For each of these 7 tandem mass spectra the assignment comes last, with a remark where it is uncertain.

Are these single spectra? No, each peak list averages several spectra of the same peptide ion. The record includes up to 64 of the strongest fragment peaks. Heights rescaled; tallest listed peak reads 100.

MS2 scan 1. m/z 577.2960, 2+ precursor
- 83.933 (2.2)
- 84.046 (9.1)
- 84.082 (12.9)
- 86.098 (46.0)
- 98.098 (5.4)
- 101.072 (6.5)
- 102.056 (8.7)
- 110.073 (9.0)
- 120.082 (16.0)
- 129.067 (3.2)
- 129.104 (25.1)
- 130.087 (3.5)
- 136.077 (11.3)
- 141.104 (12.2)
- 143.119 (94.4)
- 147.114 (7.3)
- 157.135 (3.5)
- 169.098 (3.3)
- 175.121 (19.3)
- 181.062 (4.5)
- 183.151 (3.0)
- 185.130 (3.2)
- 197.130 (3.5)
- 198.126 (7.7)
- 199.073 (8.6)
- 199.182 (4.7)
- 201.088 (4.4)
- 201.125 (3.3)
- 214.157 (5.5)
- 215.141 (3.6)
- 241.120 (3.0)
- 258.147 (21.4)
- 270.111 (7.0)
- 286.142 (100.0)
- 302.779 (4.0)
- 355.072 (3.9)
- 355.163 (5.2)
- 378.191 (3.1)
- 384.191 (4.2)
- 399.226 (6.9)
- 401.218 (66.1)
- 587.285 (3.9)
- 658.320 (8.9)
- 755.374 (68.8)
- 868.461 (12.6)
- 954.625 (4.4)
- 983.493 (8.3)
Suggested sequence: (+57.02)-IDLPAADPER (confident, 98%)
What each peak is: [(175.121, "y1"), (401.218, "y3"), (587.285, "y5"), (658.320, "y6"), (755.374, "y7"), (378.191, "y7^2+"), (868.461, "y8"), (983.493, "y9"), (286.142, "b2"), (399.226, "b3"), (384.191, "y3-17"), (143.119, "a1"), (258.147, "a2"), (141.104, "internal-PA-28"), (169.098, "internal-PA"), (355.163, "internal-PAAD"), (84.046, "imm(E-18)"), (86.098, "imm(L/I)"), (102.056, "imm(E)")]

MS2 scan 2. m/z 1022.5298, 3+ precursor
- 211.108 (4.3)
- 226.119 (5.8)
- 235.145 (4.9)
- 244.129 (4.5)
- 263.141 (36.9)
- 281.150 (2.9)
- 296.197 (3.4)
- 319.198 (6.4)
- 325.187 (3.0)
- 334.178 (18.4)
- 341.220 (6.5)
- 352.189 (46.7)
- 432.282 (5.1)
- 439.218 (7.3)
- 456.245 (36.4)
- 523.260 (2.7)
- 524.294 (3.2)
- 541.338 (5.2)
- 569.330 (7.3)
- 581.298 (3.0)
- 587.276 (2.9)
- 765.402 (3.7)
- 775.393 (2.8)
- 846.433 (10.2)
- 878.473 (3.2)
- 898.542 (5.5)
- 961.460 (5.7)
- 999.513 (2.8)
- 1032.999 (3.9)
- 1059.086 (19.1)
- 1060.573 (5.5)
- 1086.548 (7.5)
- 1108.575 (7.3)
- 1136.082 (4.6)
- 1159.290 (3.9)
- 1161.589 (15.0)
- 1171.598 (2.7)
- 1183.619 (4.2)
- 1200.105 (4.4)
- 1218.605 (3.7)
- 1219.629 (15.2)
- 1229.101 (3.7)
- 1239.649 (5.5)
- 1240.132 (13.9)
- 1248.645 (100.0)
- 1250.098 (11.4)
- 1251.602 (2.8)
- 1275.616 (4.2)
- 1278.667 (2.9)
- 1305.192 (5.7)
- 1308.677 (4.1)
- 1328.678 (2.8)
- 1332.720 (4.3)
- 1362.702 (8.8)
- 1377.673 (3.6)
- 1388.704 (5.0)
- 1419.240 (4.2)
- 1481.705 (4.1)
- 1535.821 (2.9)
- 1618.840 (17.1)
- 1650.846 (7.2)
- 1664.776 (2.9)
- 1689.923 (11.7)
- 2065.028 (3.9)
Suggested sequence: IN(+0.98)LDIPGAVAQALREDLGGTVDANNDITAK (confident, 98%)
What each peak is: [(319.198, "y3"), (432.282, "y4"), (775.393, "y7"), (846.433, "y8"), (961.460, "y9"), (1161.589, "y11"), (581.298, "y11^2+"), (1218.605, "y12"), (1275.616, "y13"), (1388.704, "y14"), (1086.548, "y21^2+"), (1136.082, "y22^2+"), (1171.598, "y23^2+"), (1200.105, "y24^2+"), (1248.645, "y25^2+"), (1305.192, "y26^2+"), (1362.702, "y27^2+"), (1419.240, "y28^2+"), (1239.649, "y25-18^2+"), (1240.132, "y25-17^2+"), (211.108, "b2-18"), (439.218, "b4-18"), (226.119, "internal-PGA"), (325.187, "internal-PGAV")]

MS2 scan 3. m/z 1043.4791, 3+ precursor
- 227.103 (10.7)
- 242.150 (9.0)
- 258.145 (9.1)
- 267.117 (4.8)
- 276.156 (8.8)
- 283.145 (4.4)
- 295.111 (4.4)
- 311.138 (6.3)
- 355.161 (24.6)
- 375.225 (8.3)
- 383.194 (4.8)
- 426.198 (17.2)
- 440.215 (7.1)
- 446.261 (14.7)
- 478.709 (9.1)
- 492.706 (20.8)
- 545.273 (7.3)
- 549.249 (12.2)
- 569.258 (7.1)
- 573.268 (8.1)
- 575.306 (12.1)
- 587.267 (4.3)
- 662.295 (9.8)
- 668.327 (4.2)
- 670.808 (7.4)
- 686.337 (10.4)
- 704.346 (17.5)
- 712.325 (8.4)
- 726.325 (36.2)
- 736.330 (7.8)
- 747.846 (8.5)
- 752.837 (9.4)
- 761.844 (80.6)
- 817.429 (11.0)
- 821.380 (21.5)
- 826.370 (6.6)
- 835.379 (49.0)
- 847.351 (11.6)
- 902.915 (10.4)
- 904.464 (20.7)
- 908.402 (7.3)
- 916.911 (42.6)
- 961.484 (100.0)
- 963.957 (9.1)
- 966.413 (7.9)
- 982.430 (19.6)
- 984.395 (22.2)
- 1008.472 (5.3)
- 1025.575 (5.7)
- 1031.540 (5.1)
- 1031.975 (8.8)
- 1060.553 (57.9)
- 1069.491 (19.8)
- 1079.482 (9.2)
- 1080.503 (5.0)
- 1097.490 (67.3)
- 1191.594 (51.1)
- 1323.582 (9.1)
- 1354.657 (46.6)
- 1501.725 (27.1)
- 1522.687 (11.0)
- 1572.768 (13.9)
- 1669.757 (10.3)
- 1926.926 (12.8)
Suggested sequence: (+57.02)-GIMEGEYDHLPEQAFYMVGSIEEAVEK (doubtful, 35%); or GIM(+57.02)EGEYDHLPEQAFYMVGSIEEAVEK (doubtful, 30%); or GIMEGEYDH(+57.02)LPEQAFYMVGSIEEAVEK (doubtful, 20%); or anything else (doubtful, 15%)
Positional isomers that this scan does not fully resolve.
What each peak is for the leading candidate: [(276.156, "y2"), (375.225, "y3"), (446.261, "y4"), (575.306, "y5"), (704.346, "y6"), (817.429, "y7"), (904.464, "y8"), (961.484, "y9"), (1060.553, "y10"), (1191.594, "y11"), (1354.657, "y12"), (1501.725, "y13"), (1572.768, "y14"), (1926.926, "y17"), (963.957, "y17^2+"), (258.145, "y2-18"), (686.337, "y6-18"), (355.161, "internal-PEQ"), (426.198, "internal-PEQA"), (573.268, "internal-PEQAF"), (736.330, "internal-PEQAFY")]

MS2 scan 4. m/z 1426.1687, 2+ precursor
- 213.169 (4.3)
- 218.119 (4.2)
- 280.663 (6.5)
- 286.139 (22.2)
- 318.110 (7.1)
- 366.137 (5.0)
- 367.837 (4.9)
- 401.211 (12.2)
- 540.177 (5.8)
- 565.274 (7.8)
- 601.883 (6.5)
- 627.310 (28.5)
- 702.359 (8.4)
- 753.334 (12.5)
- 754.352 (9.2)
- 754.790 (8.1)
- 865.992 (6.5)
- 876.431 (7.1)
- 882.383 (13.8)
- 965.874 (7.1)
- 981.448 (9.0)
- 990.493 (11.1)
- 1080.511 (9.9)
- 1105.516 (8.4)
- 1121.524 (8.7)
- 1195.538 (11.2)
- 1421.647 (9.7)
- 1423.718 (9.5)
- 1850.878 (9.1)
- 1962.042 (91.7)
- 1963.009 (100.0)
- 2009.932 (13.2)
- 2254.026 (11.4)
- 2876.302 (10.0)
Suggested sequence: EGVITVEDGTGLQDELDVVEGMQFDR (leaning, 75%); or EGVITVEEGSGLENELDVVEGMQFDR (doubtful, 15%)
What each peak is for the leading candidate: [(565.274, "y4"), (753.334, "y6"), (882.383, "y7"), (981.448, "y8"), (1080.511, "y9"), (1195.538, "y10"), (1850.878, "y16"), (286.139, "b3")]

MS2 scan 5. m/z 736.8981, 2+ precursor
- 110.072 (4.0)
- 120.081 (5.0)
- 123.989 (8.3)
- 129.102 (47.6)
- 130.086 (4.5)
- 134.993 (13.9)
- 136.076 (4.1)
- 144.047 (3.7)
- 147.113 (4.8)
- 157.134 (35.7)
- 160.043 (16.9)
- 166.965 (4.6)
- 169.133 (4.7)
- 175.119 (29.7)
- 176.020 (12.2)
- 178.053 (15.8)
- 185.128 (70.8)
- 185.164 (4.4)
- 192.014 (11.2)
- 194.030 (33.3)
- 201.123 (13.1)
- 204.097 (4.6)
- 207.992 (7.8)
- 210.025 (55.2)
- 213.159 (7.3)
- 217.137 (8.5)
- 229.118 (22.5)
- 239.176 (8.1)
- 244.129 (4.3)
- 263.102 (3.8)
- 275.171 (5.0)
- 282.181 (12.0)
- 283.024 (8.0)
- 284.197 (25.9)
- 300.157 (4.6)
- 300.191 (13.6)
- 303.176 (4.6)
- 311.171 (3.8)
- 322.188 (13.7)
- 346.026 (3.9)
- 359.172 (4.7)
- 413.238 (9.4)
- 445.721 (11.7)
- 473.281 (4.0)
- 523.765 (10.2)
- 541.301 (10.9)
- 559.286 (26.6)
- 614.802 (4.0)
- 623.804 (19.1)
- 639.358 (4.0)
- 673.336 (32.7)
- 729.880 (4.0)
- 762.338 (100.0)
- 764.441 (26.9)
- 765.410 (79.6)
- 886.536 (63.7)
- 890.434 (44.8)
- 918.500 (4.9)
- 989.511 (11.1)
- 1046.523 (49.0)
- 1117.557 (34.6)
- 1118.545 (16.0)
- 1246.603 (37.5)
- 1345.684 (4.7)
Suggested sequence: ALVEAGVKPC(+31.99)GLGAR (confident, 99%)
What each peak is: [(175.119, "y1"), (303.176, "y3"), (473.281, "y5"), (989.511, "y10"), (185.128, "b2"), (284.197, "b3"), (413.238, "b4"), (541.301, "b6"), (157.134, "a2")]

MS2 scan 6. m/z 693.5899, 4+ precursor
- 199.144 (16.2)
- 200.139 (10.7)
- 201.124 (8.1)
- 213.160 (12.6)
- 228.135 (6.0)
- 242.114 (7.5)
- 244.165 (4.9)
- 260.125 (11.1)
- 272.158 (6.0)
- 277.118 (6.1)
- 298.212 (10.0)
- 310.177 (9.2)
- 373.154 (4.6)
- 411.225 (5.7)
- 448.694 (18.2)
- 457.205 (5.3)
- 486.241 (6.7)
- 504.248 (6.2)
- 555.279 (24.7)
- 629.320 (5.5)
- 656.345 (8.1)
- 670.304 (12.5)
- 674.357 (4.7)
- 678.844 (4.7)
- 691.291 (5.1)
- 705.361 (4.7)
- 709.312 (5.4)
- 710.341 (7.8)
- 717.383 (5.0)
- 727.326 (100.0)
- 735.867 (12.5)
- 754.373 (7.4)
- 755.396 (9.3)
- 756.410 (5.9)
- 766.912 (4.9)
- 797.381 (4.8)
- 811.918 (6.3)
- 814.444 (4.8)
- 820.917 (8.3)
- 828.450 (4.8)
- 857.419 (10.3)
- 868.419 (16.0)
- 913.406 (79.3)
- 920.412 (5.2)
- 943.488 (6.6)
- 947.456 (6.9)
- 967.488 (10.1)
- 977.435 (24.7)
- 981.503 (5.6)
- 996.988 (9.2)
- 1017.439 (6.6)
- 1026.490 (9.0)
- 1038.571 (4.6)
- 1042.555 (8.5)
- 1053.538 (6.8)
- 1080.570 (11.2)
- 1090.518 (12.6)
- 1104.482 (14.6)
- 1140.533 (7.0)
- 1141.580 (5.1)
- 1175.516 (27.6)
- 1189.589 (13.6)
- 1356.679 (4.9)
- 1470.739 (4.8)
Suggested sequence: AVTGTMLVAAM(+57.02)KEDGVNIWGDGSTYK (leaning, 65%); or AVTGTMLVAAMK(+57.02)EDGVNIWGDGSTYK (doubtful, 10%); or AVTGTMLVAAMKE(+57.02)DGVNIWGDGSTYK (doubtful, 5%); or AVTGTMLVAAMKED(+57.02)GVNIWGDGSTYK (doubtful, 5%); or anything else (doubtful, 15%)
Positional isomers that this scan does not fully resolve.
What each peak is for the leading candidate: [(310.177, "y2"), (411.225, "y3"), (555.279, "y5"), (670.304, "y6"), (727.326, "y7"), (913.406, "y8"), (457.205, "y8^2+"), (1026.490, "y9"), (1140.533, "y10"), (272.158, "b3"), (674.357, "b7"), (709.312, "y7-18"), (448.694, "y8-17^2+"), (920.412, "y16-17^2+"), (656.345, "b7-18"), (244.165, "a3"), (200.139, "internal-NI-28"), (201.124, "internal-VT"), (213.160, "internal-LV"), (228.135, "internal-NI"), (242.114, "internal-TGT-18"), (260.125, "internal-TGT")]

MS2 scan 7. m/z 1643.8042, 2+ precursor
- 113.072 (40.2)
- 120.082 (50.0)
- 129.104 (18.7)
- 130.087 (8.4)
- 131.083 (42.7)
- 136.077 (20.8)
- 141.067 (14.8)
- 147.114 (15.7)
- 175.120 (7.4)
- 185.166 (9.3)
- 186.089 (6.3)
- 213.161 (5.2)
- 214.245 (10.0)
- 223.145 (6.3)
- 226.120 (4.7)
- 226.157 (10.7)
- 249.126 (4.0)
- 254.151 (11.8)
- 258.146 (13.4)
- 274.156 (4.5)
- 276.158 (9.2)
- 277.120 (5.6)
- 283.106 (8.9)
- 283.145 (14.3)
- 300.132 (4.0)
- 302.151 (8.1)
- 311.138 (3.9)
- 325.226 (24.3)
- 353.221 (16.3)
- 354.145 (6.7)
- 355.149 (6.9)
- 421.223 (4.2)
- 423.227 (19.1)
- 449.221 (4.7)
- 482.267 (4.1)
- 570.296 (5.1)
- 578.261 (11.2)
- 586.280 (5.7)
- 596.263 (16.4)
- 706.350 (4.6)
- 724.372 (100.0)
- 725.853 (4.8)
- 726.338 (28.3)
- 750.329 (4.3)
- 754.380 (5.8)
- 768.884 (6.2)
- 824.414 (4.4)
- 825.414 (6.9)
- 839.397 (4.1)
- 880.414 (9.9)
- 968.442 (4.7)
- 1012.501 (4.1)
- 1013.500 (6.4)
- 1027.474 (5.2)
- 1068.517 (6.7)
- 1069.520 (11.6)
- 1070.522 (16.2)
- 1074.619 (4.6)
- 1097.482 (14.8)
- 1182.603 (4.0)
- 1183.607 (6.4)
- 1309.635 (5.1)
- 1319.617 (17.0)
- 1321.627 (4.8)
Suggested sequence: M(+15.99)KDIDTLISNNALWSKMLVEEDPGFFEK (leaning, 65%); or MKDIDTLISNNALWSKM(+15.99)LVEEDPGFFEK (doubtful, 20%)
Positional isomers that this scan does not fully resolve.
What each peak is for the leading candidate: [(147.114, "y1"), (276.158, "y2"), (423.227, "y3"), (570.296, "y4"), (724.372, "y6"), (839.397, "y7"), (968.442, "y8"), (1097.482, "y9"), (1309.635, "y11"), (1013.500, "y17^2+"), (1070.522, "y18^2+"), (129.104, "y1-18"), (130.087, "y1-17"), (258.146, "y2-18"), (706.350, "y6-18"), (300.132, "internal-NNA"), (302.151, "internal-PGF"), (449.221, "internal-PGFF"), (578.261, "internal-PGFFE"), (120.082, "imm(F)")]

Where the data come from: The sample was prepared from Escherichia coli. Tandem mass spectra were obtained by HCD.